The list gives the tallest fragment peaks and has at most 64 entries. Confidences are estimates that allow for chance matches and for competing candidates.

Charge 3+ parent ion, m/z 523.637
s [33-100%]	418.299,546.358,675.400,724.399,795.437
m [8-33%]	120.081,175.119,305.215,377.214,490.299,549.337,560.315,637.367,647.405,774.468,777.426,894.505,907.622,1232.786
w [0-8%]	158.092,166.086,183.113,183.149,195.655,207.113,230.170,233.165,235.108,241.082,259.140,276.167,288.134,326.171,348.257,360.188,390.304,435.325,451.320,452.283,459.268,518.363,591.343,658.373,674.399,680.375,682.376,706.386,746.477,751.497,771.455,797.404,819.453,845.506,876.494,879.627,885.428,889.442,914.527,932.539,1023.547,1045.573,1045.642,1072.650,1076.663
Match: [TMTpro]-LQEVASFITTR
Certainty: 99%
Modifications: a TMTpro tag on the N-terminus
Molecular formula: C64[13C]7H118N16[15N]2O21
Calculated monoisotopic mass: 1567.8894 Da
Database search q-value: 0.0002
Organism: Rattus norvegicus
Order taken from the database: none
Fragment ions: {"120.08": "immonium F", "158.09": "y1-NH3", "175.12": "y1", "207.11": "SF-CO internal", "235.11": "SF internal", "259.14": "y2-NH3", "276.17": "y2", "305.22": "intact tag", "360.19": "y3-NH3", "377.21": "y3", "390.30": "a1", "418.30": "b1", "490.30": "y4", "518.36": "a2", "546.36": "b2", "637.37": "y5", "647.41": "a3", "658.37": "b3-NH3", "675.40": "b3", "706.39": "y6-H2O", "724.40": "y6", "746.48": "a4", "774.47": "b4", "777.43": "y7-H2O", "795.44": "y7", "845.51": "b5", "876.49": "y8-H2O", "894.51": "y8", "914.53": "b6-H2O", "932.54": "b6", "1023.55": "y9"}

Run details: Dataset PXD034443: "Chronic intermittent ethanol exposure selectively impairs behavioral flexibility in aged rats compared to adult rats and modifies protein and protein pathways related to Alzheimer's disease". Species sampled: Rattus norvegicus. Sample details: material: hippocampus; time: aged (70 weeks old at start); tmt mix: ethanol gavage and water gavage rats; fraction: 14. Proteolysis: trypsin. Spectra were acquired on Q Exactive HF.